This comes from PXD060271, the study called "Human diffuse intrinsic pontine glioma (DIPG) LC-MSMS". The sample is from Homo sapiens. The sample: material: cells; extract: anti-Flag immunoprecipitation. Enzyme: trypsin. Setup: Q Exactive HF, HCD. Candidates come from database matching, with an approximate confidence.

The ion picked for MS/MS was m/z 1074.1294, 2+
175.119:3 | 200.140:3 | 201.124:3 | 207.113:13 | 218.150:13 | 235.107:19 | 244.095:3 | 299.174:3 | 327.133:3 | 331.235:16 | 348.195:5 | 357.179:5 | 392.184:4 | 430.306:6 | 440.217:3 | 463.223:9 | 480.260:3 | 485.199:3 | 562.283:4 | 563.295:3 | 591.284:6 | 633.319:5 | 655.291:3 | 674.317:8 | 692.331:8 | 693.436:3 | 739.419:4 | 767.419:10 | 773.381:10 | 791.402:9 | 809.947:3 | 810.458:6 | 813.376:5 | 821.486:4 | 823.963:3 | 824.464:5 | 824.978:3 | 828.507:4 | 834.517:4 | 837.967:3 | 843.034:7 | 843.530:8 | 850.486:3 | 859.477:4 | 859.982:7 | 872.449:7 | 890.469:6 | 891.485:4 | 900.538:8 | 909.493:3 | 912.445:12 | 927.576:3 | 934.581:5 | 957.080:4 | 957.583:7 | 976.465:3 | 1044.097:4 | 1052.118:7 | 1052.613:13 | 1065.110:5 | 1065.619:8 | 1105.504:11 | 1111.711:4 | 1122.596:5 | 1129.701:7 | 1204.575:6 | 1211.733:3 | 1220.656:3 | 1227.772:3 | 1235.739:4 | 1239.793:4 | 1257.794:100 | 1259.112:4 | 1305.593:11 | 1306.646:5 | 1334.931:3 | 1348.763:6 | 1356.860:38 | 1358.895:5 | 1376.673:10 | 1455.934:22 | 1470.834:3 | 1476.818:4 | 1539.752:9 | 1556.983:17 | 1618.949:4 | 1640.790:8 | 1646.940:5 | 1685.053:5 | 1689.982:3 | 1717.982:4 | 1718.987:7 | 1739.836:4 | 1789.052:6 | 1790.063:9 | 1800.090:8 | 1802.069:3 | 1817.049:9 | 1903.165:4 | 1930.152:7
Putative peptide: no peptide assigned